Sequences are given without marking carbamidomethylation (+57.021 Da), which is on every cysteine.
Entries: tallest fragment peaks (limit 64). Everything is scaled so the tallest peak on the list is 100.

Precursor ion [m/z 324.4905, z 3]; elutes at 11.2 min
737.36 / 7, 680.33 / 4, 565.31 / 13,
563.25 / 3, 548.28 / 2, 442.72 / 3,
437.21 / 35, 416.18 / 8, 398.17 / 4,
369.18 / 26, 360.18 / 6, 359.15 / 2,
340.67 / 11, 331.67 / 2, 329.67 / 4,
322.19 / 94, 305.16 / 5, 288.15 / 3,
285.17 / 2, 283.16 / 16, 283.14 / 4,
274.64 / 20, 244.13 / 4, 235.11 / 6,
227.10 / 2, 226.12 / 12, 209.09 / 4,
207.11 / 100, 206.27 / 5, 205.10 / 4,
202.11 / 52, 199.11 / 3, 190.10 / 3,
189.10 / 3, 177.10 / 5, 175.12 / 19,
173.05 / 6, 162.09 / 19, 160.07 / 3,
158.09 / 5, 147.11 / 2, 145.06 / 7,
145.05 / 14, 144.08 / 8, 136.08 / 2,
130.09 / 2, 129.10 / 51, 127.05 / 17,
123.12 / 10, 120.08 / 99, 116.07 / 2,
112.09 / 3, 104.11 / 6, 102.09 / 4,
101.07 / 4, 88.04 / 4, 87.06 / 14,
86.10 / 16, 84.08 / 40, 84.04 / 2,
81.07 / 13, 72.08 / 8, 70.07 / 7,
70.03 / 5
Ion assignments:
- 84.08: imm. K-NH3
- 88.04: imm. D
- 112.09: imm. R-NH3
- 120.08: imm. F
- 145.06: GD-CO internal
- 158.09: y1-NH3
- 173.05: GD internal
- 175.12: y1
- 177.10: FG-CO internal
- 205.10: FG internal
- 207.11: a2
- 235.11: b2
- 244.13: DK internal
- 274.64: y4-NH3++
- 283.16: y4++
- 305.16: y2-NH3
- 322.19: y2
- 331.67: y5-H2O++
- 340.67: y5++
- 359.15: DKD internal
- 360.18: y6-H2O++
- 369.18: y6++
- 416.18: GDKD internal
- 437.21: y3
- 442.72: y7++
- 548.28: y4-NH3
- 565.31: y4
- 680.33: y5
- 737.36: y6
Candidate peptides:
  SFGDKDFR (confident)
PTMs: none
Calculated mass: 970.4508 Da
Bonds covered: 7 of 7
Protein: LIM and calponin homology domains-containing protein 1 (Limch1, Q3UH68)
Taxon: Mus musculus
Measured neutral mass: 970.450 Da

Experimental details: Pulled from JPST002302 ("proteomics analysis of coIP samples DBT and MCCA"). The biological source of the sample is Mus musculus. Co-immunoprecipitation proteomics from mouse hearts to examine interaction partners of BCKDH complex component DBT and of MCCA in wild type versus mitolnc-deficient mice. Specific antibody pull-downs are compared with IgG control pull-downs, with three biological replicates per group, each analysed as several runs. Sample details: genotype: wild type; treatment: anti-MCCA antibody pull-down. The peptides come from proteins digested with trypsin. Instrument: Q Exactive, HCD.